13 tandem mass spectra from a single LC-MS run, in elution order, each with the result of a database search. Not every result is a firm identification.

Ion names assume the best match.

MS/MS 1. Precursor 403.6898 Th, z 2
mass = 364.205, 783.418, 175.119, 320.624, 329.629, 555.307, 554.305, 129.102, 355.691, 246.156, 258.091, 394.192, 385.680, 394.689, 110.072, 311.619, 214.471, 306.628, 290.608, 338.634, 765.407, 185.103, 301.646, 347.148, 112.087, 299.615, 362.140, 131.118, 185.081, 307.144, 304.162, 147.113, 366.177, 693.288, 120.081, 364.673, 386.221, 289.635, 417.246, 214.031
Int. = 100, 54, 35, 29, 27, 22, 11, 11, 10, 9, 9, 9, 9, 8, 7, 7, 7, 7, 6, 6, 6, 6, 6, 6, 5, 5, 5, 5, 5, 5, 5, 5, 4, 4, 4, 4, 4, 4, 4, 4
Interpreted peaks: no assignments
Putative peptide: no confident match
Observed mass: 805.365 Da

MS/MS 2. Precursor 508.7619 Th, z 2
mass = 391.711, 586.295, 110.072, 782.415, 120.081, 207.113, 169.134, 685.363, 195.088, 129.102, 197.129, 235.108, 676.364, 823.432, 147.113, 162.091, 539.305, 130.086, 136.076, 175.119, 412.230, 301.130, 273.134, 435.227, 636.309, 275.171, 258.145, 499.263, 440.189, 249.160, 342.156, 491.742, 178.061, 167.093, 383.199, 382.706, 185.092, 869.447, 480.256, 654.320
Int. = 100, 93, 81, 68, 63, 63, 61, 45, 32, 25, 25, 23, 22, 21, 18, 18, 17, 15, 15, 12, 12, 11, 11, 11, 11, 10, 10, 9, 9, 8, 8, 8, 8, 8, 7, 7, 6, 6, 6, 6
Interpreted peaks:
147.113 → y1 +K
275.171 → y2 +Q
412.230 → y3 +H
499.263 → y4 +S
586.295 → y5 +S
685.363 → y6 +V
782.415 → y7 +P
391.711 → y7 2+
869.447 → y8 +S
435.227 → y8 2+
235.108 → b2 +FS
129.102 → y1-H2O
130.086 → y1-NH3
258.145 → y2-NH3
382.706 → y7-H2O 2+
383.199 → y7-NH3 2+
207.113 → a2
169.134 → PV-CO internal
185.092 → SP internal
197.129 → PV internal
440.189 → SSHQ internal
636.309 → PVSSHQ internal
110.072 → imm H
120.081 → imm F
Putative peptide: FSPVSSHQK - 0.99
Mass error: +0.5 ppm
Matched intensity: 79%
Observed mass: 1015.509 Da
Order not shown by the fragments: none

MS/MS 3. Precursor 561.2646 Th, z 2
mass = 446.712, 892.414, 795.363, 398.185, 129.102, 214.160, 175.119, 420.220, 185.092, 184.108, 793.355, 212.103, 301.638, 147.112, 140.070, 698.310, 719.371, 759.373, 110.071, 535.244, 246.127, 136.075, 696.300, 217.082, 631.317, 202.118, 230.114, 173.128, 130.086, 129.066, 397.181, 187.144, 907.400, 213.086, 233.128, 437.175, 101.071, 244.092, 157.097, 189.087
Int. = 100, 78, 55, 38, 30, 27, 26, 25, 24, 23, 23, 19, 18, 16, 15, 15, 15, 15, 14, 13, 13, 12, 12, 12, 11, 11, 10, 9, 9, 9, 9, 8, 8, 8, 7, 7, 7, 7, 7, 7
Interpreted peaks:
175.119 → y1 +R
420.220 → y4 +SGT
535.244 → y5 +D
698.310 → y6 +Y
795.363 → y7 +P
398.185 → y7 2+
892.414 → y8 +P
446.712 → y8 2+
230.114 → b2 +QT
212.103 → b2-H2O
213.086 → b2-NH3
101.071 → a1
202.118 → a2
136.075 → imm Y
Putative peptide: QTPPYDSGTR - 0.98
Mass error: -0.2 ppm
Matched intensity: 54%
Observed mass: 1120.515 Da
Order not shown by the fragments: Q1-T2, S7-T9

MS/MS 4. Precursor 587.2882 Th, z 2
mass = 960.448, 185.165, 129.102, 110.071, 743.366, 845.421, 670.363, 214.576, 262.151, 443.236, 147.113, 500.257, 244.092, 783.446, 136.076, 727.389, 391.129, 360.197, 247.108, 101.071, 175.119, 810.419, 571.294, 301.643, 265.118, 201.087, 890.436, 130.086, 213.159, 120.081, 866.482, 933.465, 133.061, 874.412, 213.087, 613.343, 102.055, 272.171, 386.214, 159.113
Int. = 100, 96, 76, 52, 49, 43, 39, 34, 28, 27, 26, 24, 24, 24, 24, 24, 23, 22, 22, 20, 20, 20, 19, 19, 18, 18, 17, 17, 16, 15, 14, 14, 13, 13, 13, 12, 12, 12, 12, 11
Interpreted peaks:
175.119 → y1 +R
443.236 → y4 +PNG
571.294 → y5 +Q
670.363 → y6 +V
783.446 → y7 +I
244.092 → b2 +DQ
391.129 → b3 +M[+15.9949]
866.482 → y8-CH4SO
101.071 → imm Q
Putative peptide: DQM[+15.9949]IVQPNGR - 0.90
Mass error: +0.9 ppm
Matched intensity: 19%
Observed mass: 1172.562 Da
Order not shown by the fragments: D1-Q2, P7-G9
Likely co-fragmented peptide: EAVM[+15.9949]NINNPR/2 at m/z 587.29, with b2 201.087, y2 272.171, y3 386.214, y4 500.257, y5 613.343, y6 727.389

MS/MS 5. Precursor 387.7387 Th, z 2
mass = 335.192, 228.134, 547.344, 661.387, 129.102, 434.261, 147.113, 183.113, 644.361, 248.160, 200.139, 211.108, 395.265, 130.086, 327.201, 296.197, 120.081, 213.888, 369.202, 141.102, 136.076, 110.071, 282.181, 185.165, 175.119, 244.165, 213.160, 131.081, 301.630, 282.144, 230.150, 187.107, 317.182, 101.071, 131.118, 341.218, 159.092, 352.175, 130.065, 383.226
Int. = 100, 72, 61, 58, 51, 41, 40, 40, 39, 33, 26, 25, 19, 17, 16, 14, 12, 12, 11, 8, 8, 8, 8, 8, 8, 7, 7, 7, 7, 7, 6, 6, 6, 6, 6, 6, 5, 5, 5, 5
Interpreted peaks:
147.113 → y1 +K
248.160 → y2 +T
335.192 → y3 +S
434.261 → y4 +V
547.344 → y5 +L
661.387 → y6 +N
228.134 → b2 +LN
341.218 → b3 +L
129.102 → y1-H2O
130.086 → y1-NH3
230.150 → y2-H2O
317.182 → y3-H2O
644.361 → y6-NH3
211.108 → b2-NH3
200.139 → a2
185.165 → LV-CO internal
187.107 → VS internal
213.160 → LV internal
327.201 → NLV internal
Putative peptide: LNLVSTK - 0.99
Mass error: -2.4 ppm
Matched intensity: 75%
From protein: Complement C3 (c3.L, A0A1L8H349)
Observed mass: 773.463 Da
Order not shown by the fragments: none

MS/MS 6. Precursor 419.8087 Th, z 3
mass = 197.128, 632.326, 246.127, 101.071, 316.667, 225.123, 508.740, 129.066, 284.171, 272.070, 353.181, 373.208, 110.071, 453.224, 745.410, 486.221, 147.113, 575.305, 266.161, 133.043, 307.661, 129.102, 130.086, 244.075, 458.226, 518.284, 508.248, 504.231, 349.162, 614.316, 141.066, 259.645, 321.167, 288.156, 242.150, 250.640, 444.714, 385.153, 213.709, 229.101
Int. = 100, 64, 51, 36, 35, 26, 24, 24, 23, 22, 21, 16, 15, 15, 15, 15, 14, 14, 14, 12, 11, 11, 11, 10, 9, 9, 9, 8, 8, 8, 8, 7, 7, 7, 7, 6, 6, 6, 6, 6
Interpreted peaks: no assignments
Putative peptide: none found
Observed mass: 1256.404 Da

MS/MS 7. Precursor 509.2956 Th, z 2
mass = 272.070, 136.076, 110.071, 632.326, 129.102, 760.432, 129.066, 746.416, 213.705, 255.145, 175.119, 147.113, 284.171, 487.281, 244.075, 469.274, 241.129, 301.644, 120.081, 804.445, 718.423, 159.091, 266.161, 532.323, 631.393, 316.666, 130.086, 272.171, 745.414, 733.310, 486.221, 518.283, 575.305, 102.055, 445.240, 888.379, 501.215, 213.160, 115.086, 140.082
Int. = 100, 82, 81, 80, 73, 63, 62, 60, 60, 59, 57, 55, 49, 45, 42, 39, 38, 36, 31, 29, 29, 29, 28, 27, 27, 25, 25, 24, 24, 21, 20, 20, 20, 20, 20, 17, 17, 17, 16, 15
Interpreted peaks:
175.119 → y1 +R
272.171 → y2 +P
532.323 → y4 +FL
631.393 → y5 +V
760.432 → y6 +E
746.416 → b6
255.145 → y2-NH3
241.129 → b2-NH3
718.423 → a6
102.055 → imm E
120.081 → imm F
Putative peptide: TREVFLPR - 0.90
Mass error: -0.1 ppm
Matched intensity: 27%
Observed mass: 1016.577 Da
Order not shown by the fragments: T1-R2, F5-L6

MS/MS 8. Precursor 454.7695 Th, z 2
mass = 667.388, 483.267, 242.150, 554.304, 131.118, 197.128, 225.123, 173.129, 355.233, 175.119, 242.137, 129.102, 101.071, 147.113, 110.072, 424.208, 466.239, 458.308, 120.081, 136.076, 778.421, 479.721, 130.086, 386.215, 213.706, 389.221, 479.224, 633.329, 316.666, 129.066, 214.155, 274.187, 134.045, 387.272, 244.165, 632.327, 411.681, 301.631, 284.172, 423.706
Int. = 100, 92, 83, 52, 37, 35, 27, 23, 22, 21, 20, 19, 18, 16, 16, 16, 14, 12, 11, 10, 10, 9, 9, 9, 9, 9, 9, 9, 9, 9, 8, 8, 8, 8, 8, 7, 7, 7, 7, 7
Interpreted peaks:
175.119 → y1 +R
386.215 → y4 +PGG
483.267 → y5 +P
242.137 → y5 2+
554.304 → y6 +A
667.388 → y7 +L
242.150 → b2 +LQ
355.233 → b3 +L
466.239 → y5-NH3
778.421 → y8-NH3
225.123 → b2-NH3
214.155 → a2
101.071 → imm Q
Putative peptide: LQLAPPGGR - 0.90
Mass error: +0.5 ppm
Matched intensity: 59%
From protein: Adipocyte enhancer-binding protein 1 isoform X1 (aebp1.S, A0A1L8GRV7)
Observed mass: 907.524 Da
Order not shown by the fragments: L1-Q2, P6-G8

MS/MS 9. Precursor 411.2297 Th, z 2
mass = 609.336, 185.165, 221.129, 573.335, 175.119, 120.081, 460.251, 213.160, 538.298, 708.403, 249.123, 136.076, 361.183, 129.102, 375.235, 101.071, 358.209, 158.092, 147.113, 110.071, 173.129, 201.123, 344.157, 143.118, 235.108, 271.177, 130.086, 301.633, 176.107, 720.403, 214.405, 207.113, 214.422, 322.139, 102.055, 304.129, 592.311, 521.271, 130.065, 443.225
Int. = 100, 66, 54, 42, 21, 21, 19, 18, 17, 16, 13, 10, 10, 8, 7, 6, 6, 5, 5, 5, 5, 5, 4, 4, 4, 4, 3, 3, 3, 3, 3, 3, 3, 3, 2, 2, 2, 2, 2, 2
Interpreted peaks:
175.119 → y1 +R
361.183 → y3 +GE
460.251 → y4 +V
573.335 → y5 +L
720.403 → y6 +F
249.123 → b2 +TF
158.092 → y1-NH3
344.157 → y3-NH3
443.225 → y4-NH3
221.129 → a2
102.055 → imm E
120.081 → imm F
Putative peptide: TFLVGER - 0.90
Mass error: +0.7 ppm
Matched intensity: 39%
Observed mass: 820.445 Da
Order not shown by the fragments: G5-E6

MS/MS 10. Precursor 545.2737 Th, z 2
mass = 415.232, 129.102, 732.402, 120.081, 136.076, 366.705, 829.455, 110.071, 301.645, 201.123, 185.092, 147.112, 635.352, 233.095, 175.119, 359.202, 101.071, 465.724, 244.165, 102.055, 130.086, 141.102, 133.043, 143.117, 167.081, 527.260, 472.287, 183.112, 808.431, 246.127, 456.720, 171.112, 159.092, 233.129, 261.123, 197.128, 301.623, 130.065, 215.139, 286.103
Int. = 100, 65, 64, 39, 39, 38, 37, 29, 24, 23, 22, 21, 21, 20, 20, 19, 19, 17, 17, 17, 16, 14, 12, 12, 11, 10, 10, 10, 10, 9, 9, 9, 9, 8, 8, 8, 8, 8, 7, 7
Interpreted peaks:
175.119 → y1 +R
359.202 → y3 +PS
472.287 → y4 +L
635.352 → y5 +Y
732.402 → y6 +P
366.705 → y6 2+
829.455 → y7 +P
415.232 → y7 2+
102.055 → a1
233.095 → a2
167.081 → PS-H2O internal
185.092 → PS internal
233.129 → PY-CO internal
261.123 → PY internal
136.076 → imm Y
Putative peptide: EMPPYLPSR - 0.98
Mass error: +0.3 ppm
Matched intensity: 51%
From protein: LRRNT domain-containing protein (prelp.S, A0A974HVP4)
Observed mass: 1088.533 Da
Order not shown by the fragments: E1-M2, P7-S8

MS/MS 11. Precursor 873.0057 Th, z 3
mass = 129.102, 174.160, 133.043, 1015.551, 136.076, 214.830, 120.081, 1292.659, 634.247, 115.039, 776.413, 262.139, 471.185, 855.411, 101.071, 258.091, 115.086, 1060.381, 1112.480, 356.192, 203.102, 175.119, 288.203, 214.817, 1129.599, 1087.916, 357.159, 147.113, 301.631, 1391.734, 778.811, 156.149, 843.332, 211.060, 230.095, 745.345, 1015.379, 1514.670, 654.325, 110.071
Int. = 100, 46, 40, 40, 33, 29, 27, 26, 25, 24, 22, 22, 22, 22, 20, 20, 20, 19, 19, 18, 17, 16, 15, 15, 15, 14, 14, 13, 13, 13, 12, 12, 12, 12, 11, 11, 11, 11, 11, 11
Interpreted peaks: no assignments
Putative peptide: no confident match
Observed mass: 2615.995 Da
Seems to contain ions of: NIQVYNPTTNTLNVR/2 at m/z 873.96, with y1 175.119, b3 356.192, y9 1015.551, y10 1129.599, y11 1292.659, y12 1391.734

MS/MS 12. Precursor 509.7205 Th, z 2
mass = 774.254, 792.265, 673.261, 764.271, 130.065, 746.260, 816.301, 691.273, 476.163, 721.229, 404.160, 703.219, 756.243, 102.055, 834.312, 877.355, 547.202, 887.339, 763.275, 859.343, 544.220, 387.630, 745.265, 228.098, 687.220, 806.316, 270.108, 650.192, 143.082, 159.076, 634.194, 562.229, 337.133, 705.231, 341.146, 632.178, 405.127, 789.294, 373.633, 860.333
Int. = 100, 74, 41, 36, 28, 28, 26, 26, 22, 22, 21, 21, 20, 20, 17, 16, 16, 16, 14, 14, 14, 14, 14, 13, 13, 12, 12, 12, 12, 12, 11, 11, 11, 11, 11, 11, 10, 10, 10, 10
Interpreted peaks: no assignments
Putative peptide: no peptide assigned
Observed mass: 1017.426 Da

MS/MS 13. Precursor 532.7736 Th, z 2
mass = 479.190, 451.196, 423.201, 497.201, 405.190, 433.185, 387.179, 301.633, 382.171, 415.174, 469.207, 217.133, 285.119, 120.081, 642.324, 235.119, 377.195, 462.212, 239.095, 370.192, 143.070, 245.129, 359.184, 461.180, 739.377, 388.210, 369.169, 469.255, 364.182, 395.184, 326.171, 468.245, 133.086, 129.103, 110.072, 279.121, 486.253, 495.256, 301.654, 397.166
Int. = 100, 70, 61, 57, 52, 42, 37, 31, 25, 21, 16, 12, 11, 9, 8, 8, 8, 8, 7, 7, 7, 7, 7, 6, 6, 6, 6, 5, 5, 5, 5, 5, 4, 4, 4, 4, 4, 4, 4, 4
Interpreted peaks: no assignments
Putative peptide: not identified
Observed mass: 1063.533 Da

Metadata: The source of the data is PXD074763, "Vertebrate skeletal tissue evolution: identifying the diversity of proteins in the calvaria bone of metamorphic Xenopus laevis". Organism of origin: Xenopus laevis. Sample details: material: calvaria bone (frontoparietal); time: stage NF60 (metamorphic tadpole). Digestion was done with trypsin. The mass spectrometer used was Q Exactive HF-X, with HCD as the fragmentation method.